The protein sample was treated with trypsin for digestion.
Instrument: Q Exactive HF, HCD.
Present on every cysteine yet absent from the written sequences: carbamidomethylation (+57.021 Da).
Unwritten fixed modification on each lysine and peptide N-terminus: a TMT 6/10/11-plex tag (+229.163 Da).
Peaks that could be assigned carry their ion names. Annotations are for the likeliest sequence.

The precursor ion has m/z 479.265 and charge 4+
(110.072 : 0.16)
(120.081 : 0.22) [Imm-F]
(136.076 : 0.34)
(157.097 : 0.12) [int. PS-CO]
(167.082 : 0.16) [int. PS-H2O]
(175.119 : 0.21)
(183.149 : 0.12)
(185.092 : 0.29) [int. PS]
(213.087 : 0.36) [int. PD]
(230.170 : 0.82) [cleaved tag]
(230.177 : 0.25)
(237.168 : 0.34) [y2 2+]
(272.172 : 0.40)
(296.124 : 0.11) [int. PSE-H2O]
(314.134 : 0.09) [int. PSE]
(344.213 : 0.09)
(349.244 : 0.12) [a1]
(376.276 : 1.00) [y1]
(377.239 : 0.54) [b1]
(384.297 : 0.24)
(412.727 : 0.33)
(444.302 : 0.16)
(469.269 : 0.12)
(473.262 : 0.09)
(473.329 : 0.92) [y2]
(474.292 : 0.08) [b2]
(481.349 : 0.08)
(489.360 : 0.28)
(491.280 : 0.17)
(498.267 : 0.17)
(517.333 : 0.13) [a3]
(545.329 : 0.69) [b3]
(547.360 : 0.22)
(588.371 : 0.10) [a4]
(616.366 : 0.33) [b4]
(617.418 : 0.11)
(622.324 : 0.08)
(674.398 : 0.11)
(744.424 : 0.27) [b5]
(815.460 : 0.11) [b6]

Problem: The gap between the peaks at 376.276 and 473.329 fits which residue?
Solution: Peak-to-peak difference 97.053; matches proline (P), residue mass 97.053.

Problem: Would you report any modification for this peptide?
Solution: Modifications to report: none.

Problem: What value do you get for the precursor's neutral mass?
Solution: 1913.031 Da. Working: subtract the proton mass 1.00728 from the m/z, then multiply by 4.

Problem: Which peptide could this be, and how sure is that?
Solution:
- FPAAQAPDPSETPK 99%

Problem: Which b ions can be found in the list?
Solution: b1, b2, b3, b4, b5 and b6.